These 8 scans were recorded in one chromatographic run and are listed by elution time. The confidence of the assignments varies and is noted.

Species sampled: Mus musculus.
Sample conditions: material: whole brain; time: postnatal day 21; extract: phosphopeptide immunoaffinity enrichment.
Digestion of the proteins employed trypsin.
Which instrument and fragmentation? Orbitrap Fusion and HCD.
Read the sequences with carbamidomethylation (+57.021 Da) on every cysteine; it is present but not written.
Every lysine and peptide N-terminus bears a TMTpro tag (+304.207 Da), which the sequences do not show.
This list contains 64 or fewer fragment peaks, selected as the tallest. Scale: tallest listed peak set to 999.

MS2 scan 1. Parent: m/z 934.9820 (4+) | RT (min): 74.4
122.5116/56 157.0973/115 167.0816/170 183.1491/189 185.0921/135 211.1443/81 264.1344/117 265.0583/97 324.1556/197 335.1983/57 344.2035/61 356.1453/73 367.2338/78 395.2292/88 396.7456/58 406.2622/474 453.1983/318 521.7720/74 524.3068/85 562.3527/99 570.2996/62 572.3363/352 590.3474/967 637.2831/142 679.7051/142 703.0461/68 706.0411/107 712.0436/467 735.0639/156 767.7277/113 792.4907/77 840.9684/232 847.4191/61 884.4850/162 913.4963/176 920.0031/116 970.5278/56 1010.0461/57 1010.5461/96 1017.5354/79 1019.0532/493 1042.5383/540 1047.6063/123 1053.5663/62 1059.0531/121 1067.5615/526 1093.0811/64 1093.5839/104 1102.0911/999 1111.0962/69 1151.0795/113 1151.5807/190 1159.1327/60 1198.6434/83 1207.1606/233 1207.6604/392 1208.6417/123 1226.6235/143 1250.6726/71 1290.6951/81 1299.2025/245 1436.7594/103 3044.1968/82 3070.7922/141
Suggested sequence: TPSPPEEPSPLPS[Phospho]PTASPNHTLAPASPAPVRPR
How sure: probable, 90%
Backbone bonds with an ion: 13 of 32
Neutral mass: 3735.899 Da
Order not shown by the fragments: P2-S3, P4-E6, P8-S9, P10-L11, P12-S13, P18-A23, P24-S26, P27-R33
Fragment ions: 792.4907 -> y7 | 396.7456 -> y7^2 | 1047.6063 -> y10 | 524.3068 -> y10^2 | 840.9684 -> y16^2 | 884.4850 -> y17^2 | 920.0031 -> y18^2 | 970.5278 -> y19^2 | 1019.0532 -> y20^2 | 679.7051 -> y20^3 | 1151.0795 -> y22^2 | 767.7277 -> y22^3 | 406.2622 -> b1 | 590.3474 -> b3 | 913.4963 -> b6 | 1042.5383 -> b7 | 1226.6235 -> b9 | 1436.7594 -> b11 | 1010.0461 -> y20-H2O^2 | 1010.5461 -> y20-NH3^2 | 1053.5663 -> y21-H3PO4^2 | 1102.0911 -> y22-H3PO4^2 | 1207.1606 -> y24-H3PO4^2 | 1250.6726 -> y25-H3PO4^2 | 1299.2025 -> y26-H3PO4^2 | 572.3363 -> b3-H2O | 562.3527 -> a3 | 157.0973 -> int. PS-CO | 167.0816 -> int. PS-H2O | 183.1491 -> int. PL-CO | 185.0921 -> int. PS | 211.1443 -> int. PL | 265.0583 -> int. PS[Phospho] | 324.1556 -> int. PPE | 356.1453 -> int. PEE | 395.2292 -> int. PSPL | 453.1983 -> int. PPEE | 637.2831 -> int. PSPPEE | 1151.5807 -> y22^2 M+1 | 1207.6604 -> y24-H3PO4^2 M+1

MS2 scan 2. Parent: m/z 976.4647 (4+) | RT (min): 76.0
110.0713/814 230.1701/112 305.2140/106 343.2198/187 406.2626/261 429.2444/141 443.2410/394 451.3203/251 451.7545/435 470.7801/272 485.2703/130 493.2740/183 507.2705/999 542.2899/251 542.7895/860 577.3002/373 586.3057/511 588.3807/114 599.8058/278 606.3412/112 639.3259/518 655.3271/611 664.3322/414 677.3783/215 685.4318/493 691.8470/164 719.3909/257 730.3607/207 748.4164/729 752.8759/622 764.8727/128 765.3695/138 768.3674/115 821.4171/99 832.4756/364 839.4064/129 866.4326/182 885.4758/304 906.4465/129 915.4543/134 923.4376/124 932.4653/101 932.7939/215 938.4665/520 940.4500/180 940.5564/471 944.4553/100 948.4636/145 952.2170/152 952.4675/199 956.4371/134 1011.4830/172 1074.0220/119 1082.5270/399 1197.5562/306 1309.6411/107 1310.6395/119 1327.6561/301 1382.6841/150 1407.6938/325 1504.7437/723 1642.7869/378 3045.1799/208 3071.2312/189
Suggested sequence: TPSELHNDNFS[Phospho]LSTIAEGSHPNDDPSAPHK
How sure: probable, 90%
Backbone bonds with an ion: 12 of 29
Neutral mass: 3901.830 Da
Order not shown by the fragments: P2-E4, N9-F10, S11-L12, S13-D24, P25-A27
Fragment ions: 451.3203 -> y1 | 588.3807 -> y2 | 685.4318 -> y3 | 343.2198 -> y3^2 | 940.5564 -> y6 | 470.7801 -> y6^2 | 1082.5270 -> y18^2 | 406.2626 -> b1 | 719.3909 -> b4 | 832.4756 -> b5 | 485.2703 -> b6^2 | 542.2899 -> b7^2 | 599.8058 -> b8^2 | 730.3607 -> b10^2 | 577.3002 -> y8-NH3^2 | 923.4376 -> y15-NH3^2 | 1074.0220 -> y18-NH3^2 | 764.8727 -> b11-H3PO4^2 | 821.4171 -> b12-H3PO4^2 | 915.4543 -> b14-H3PO4^2 | 110.0713 -> Imm-H | 305.2140 -> whole tag | 765.3695 -> b11-H3PO4^2 M+1

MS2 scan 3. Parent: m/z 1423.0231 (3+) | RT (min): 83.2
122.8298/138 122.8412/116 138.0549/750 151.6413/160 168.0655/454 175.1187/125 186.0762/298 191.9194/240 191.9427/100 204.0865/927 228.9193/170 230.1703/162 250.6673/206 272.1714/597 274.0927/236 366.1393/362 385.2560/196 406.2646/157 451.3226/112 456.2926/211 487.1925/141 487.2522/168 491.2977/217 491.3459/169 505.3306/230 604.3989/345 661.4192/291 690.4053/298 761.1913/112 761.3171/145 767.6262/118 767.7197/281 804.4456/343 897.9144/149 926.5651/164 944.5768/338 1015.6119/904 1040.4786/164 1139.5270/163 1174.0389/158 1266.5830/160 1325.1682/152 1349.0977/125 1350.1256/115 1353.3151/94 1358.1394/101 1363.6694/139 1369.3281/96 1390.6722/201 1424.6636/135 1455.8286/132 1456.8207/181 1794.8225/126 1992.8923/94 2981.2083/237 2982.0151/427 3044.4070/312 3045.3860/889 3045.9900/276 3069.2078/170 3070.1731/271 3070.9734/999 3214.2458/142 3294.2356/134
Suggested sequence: TVVGPSVAPGNTAPS[Phospho]PSSPTSPTPDGTASSEMNNPHAIPR
How sure: unlikely, 20%
Next best: TVVGPSVAPGNTAPSPSS[Phospho]PTSPTPDGTASSEMNNPHAIPR (unlikely, 15%); TVVGPSVAPGNTAPSPSSPTS[Phospho]PTPDGTASSEMNNPHAIPR (unlikely, 15%); TVVGPSVAPGNTAPSPSSPTSPTPDGTASS[Phospho]EMNNPHAIPR (unlikely, 10%); something else (possible, 40%)
Same sequence; the site is what is uncertain.
Neutral mass: 4266.047 Da
Fragment ions (best match): 175.1187 -> y1 | 272.1714 -> y2 | 385.2560 -> y3 | 456.2926 -> y4 | 690.4053 -> y6 | 804.4456 -> y7 | 406.2646 -> b1 | 505.3306 -> b2 | 604.3989 -> b3 | 661.4192 -> b4 | 944.5768 -> b7 | 1015.6119 -> b8 | 1174.0389 -> y23-NH3^2 | 1794.8225 -> y36-H2O^2 | 926.5651 -> b7-H2O

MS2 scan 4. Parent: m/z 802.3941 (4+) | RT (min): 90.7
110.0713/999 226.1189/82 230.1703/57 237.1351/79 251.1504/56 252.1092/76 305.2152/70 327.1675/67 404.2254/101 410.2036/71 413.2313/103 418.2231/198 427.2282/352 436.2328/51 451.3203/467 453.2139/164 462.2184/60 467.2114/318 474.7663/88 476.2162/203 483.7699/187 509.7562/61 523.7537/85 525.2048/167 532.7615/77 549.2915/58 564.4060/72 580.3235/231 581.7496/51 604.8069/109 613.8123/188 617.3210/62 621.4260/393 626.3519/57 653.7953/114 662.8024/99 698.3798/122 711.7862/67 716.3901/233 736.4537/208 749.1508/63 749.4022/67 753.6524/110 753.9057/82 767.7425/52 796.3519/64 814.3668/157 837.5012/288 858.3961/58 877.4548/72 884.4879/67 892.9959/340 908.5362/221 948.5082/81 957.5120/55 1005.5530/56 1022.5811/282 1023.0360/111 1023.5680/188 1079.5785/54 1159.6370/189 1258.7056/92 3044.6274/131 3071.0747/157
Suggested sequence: SS[Phospho]SS[Phospho]VHLMEPQTTVVHNATDGIK
How sure: unlikely, 25%
Next best: SSS[Phospho]S[Phospho]VHLMEPQTTVVHNATDGIK (unlikely, 20%); S[Phospho]SSS[Phospho]VHLMEPQTTVVHNATDGIK (unlikely, 15%); SS[Phospho]S[Phospho]SVHLMEPQTTVVHNATDGIK (unlikely, 10%); something else (unlikely, 30%)
Same sequence; the site is what is uncertain.
Neutral mass: 3205.547 Da
Fragment ions (best match): 451.3203 -> y1 | 564.4060 -> y2 | 621.4260 -> y3 | 736.4537 -> y4 | 837.5012 -> y5 | 908.5362 -> y6 | 1022.5811 -> y7 | 1159.6370 -> y8 | 580.3235 -> y8^2 | 1258.7056 -> y9 | 892.9959 -> y14^2 | 957.5120 -> y15^2 | 1023.0360 -> y16^2 | 1079.5785 -> y17^2 | 525.2048 -> b6^2 | 581.7496 -> b7^2 | 711.7862 -> b9^2 | 1005.5530 -> y7-NH3 | 884.4879 -> y14-NH3^2 | 948.5082 -> y15-H2O^2 | 814.3668 -> b5-H3PO4 | 476.2162 -> b6-H3PO4^2 | 532.7615 -> b7-H3PO4^2 | 662.8024 -> b9-H3PO4^2 | 226.1189 -> int. PQ | 237.1351 -> int. VH | 251.1504 -> int. HL | 252.1092 -> int. HN | 327.1675 -> int. PQT | 626.3519 -> int. PQTTVV | 110.0713 -> Imm-H | 305.2152 -> whole tag

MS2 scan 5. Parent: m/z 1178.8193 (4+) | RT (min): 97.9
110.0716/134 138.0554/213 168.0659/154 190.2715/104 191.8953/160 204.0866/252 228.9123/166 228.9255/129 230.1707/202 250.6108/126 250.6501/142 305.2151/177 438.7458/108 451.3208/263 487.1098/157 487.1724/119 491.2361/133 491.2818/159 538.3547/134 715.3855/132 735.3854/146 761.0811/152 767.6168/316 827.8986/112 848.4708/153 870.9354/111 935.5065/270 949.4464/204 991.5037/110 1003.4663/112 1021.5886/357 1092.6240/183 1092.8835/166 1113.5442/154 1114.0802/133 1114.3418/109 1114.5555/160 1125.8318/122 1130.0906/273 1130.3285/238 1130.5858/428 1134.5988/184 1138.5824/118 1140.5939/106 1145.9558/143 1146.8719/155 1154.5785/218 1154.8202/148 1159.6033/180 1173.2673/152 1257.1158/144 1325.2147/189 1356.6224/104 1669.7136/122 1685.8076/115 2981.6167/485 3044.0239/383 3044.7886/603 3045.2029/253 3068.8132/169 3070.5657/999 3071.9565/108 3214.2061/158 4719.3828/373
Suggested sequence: DSEVLSPM[Oxidation]ADES[Phospho]LAVSHKDSLEAS[Phospho]PVLEDNSSHK
How sure: unlikely, 15%
Next best: DSEVLSPM[Oxidation]ADESLAVS[Phospho]HKDSLEAS[Phospho]PVLEDNSSHK (unlikely, 10%); DSEVLSPM[Oxidation]ADESLAVSHKDS[Phospho]LEAS[Phospho]PVLEDNSSHK (unlikely, 10%); DSEVLSPM[Oxidation]ADES[Phospho]LAVS[Phospho]HKDSLEASPVLEDNSSHK (unlikely, 5%); something else (possible, 60%)
Same sequence; the site is what is uncertain.
Neutral mass: 4711.248 Da
Fragment ions (best match): 451.3208 -> y1 | 438.7458 -> y5^2 | 715.3855 -> y10^2 | 735.3854 -> b4 | 848.4708 -> b5 | 935.5065 -> b6 | 110.0716 -> Imm-H | 305.2151 -> whole tag

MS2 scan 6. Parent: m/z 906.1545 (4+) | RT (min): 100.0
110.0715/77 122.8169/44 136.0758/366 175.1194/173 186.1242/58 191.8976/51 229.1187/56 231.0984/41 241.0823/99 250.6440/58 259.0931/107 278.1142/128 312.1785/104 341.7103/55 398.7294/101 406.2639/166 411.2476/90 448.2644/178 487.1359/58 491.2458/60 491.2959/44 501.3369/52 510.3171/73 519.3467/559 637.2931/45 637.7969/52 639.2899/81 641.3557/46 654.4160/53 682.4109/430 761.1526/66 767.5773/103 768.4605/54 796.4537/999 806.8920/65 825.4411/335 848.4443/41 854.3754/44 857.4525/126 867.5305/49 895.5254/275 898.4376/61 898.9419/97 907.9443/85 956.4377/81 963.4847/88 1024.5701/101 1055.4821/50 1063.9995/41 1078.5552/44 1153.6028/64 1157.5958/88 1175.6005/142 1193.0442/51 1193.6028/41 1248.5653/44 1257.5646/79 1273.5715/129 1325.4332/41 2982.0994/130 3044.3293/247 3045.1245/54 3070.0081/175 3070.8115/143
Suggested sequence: TLYNVEEEDNTPSTHFS[Phospho]PPSS[Phospho]PSMVVHR
How sure: likely, 75%
Next best: TLYNVEEEDNTPSTHFS[Phospho]PPS[Phospho]SPSMVVHR (unlikely, 15%)
Same sequence; the site is what is uncertain.
Neutral mass: 3620.589 Da
Fragment ions (best match): 175.1194 -> y1 | 312.1785 -> y2 | 411.2476 -> y3 | 510.3171 -> y4 | 641.3557 -> y5 | 825.4411 -> y7 | 1273.5715 -> y11 | 637.2931 -> y11^2 | 406.2639 -> b1 | 519.3467 -> b2 | 682.4109 -> b3 | 796.4537 -> b4 | 895.5254 -> b5 | 1024.5701 -> b6 | 1153.6028 -> b7 | 1078.5552 -> y10-H3PO4 | 1175.6005 -> y11-H3PO4 | 956.4377 -> y17-H3PO4^2 | 501.3369 -> b2-H2O | 654.4160 -> a3 | 768.4605 -> a4 | 867.5305 -> a5 | 229.1187 -> int. VE | 231.0984 -> int. EE-CO | 241.0823 -> int. EE-H2O | 259.0931 -> int. EE | 278.1142 -> int. YN | 110.0715 -> Imm-H | 136.0758 -> Imm-Y | 637.7969 -> y11^2 M+1

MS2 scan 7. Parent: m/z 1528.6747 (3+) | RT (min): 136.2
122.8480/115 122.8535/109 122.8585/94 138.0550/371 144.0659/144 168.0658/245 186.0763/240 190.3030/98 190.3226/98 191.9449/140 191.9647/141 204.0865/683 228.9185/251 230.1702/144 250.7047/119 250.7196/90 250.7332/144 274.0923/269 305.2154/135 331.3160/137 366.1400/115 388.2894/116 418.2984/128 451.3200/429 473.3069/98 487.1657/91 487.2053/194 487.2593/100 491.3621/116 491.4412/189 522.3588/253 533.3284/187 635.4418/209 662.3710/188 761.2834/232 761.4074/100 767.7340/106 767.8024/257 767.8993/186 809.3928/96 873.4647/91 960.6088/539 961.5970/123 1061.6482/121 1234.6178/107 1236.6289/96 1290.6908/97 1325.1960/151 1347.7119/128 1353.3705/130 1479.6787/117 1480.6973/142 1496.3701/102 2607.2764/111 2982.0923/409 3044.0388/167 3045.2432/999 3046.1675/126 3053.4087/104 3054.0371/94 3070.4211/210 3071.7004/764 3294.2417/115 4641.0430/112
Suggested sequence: IDEPNT[Phospho]PYHNMIGDDEDAYSDSEGNEVMTPDILAK
How sure: unlikely, 20%
Next best: IDEPNTPYHNMIGDDEDAYS[Phospho]DSEGNEVMTPDILAK (unlikely, 20%); IDEPNTPYHNMIGDDEDAYSDS[Phospho]EGNEVMTPDILAK (unlikely, 20%); IDEPNTPYHNMIGDDEDAY[Phospho]SDSEGNEVMTPDILAK (unlikely, 15%); something else (unlikely, 25%)
Same sequence; the site is what is uncertain.
Neutral mass: 4583.002 Da
Fragment ions (best match): 451.3200 -> y1 | 522.3588 -> y2 | 635.4418 -> y3 | 960.6088 -> y6 | 1061.6482 -> y7 | 418.2984 -> b1 | 533.3284 -> b2 | 662.3710 -> b3 | 873.4647 -> b5 | 305.2154 -> whole tag

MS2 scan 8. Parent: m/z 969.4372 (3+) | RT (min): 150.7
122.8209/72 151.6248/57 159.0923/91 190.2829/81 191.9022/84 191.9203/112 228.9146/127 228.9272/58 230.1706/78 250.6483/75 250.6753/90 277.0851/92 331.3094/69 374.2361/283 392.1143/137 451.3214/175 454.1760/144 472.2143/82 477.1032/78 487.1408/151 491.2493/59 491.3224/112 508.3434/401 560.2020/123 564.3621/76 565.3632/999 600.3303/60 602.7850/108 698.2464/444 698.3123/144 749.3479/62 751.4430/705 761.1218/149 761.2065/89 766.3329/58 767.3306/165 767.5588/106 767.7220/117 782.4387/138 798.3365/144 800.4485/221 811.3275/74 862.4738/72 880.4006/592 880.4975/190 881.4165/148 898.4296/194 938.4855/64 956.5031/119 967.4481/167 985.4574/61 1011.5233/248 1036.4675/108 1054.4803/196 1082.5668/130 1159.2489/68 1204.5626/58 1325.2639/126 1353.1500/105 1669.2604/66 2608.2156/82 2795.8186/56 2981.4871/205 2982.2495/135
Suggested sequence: S[Phospho]PESLSS[Phospho]PAM[Oxidation]EDLAMEWGGK
How sure: probable, 95%
Backbone bonds with an ion: 11 of 19
Neutral mass: 2905.290 Da
Order not shown by the fragments: P2-E3, S4-L5, S7-L13
Fragment ions: 451.3214 -> y1 | 508.3434 -> y2 | 565.3632 -> y3 | 751.4430 -> y4 | 880.4975 -> y5 | 1011.5233 -> y6 | 1082.5668 -> y7 | 472.2143 -> b1 | 698.3123 -> b3 | 898.4296 -> b5 | 985.4574 -> b6 | 491.3224 -> y2-NH3 | 862.4738 -> y5-H2O | 600.3303 -> b3-H3PO4 | 767.3306 -> b4-H2O | 800.4485 -> b5-H3PO4 | 967.4481 -> b6-H2O | 1054.4803 -> b7-H3PO4 | 277.0851 -> int. M[Oxidation]E | 392.1143 -> int. M[Oxidation]ED | 560.2020 -> int. PAM[Oxidation]ED | 159.0923 -> Imm-W